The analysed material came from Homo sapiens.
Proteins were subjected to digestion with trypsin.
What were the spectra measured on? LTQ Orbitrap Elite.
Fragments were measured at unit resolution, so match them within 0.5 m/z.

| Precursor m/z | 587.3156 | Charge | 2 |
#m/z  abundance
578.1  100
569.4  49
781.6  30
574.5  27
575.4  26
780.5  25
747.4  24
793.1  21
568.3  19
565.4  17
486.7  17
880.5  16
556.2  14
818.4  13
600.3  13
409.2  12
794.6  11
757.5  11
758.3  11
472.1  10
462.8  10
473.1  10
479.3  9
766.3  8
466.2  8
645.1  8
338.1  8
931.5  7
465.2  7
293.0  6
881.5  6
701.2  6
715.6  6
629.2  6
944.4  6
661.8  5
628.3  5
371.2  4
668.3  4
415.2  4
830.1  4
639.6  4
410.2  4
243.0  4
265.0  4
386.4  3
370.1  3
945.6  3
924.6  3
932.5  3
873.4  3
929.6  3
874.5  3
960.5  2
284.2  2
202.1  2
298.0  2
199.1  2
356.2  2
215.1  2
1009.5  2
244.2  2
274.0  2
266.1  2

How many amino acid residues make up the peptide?
The peptide has 10 residues.

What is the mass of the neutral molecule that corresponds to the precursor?
The m/z less the proton mass (1.00728), all multiplied by 2, is 1172.617 Da.

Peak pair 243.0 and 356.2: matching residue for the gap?
The two peaks differ by 113.2; this matches leucine or isoleucine (L/I), residue mass 113.1.

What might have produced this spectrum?
#1 ELLAFQTSEK(+8) (confidence 99%)

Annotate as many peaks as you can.
mz,ion
578.1,precursor-H2O++
574.5,b5
747.4,y6
556.2,b5-H2O
818.4,y7
600.3,y5
409.2,b4-H2O
472.1,y4
466.2,y8++
338.1,b3-H2O
931.5,y8
371.2,y3
410.2,b4-H2O iso1
243.0,b2
932.5,y8 iso1
873.4,b8-NH3
284.2,y2
356.2,b3
215.1,a2

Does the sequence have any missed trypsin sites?
No, none.

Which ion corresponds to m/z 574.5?
The signal at m/z 574.5 corresponds to b5, namely the first 5 residues (ELLAF), charge 1+.